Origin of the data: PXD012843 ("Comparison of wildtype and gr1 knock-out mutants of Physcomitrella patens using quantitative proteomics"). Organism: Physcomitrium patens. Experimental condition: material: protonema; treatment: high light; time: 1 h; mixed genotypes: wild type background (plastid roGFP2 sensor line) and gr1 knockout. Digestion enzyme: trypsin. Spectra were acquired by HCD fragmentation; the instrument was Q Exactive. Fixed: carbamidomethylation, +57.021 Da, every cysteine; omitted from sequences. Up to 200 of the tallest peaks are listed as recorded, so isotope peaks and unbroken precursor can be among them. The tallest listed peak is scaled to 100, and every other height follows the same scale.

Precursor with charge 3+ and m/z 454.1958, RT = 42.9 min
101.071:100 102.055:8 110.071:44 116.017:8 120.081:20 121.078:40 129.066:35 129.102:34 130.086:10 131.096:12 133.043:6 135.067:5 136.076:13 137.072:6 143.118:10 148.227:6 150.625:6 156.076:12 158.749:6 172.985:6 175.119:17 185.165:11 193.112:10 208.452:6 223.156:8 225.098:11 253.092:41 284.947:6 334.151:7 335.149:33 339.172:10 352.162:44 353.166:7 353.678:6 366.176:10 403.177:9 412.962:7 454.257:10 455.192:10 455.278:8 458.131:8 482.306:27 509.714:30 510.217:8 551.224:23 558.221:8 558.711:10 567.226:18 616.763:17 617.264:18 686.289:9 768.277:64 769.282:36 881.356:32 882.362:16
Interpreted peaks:
- y1, 175.119
- y2, 335.149
- y4, 551.224
- y6, 768.277
- y7, 881.356
- y8^2, 509.714
- y9^2, 567.226
- y10^2, 616.763
- b2, 129.066
- y9-18^2, 558.221
- y9-17^2, 558.711
- a2, 101.071
- internal-DH-28, 225.098
- internal-DH, 253.092
- internal-VDH, 352.162
- internal-DHI, 366.176
- imm. E, 102.055
- imm. H, 110.071
- imm. C(cam), 133.043
- internal-VDH iso1, 353.166
- y8^2 iso1, 510.217
- y10^2 iso1, 617.264
- y6 iso1, 769.282
- y7 iso1, 882.362
Rank 1: GAVDHIGCSECR 99%
Molecular formula: C52H85N19O20S2
Calculated monoisotopic mass: 1359.5660 Da
Bonds covered: 8 of 11
Source protein: Uncharacterized protein (LOC112287634, A0A2K1JZF7)
Measured neutral mass: 1359.566 Da
Order not shown by the fragments: G1-A2, G7-C8, S9-E10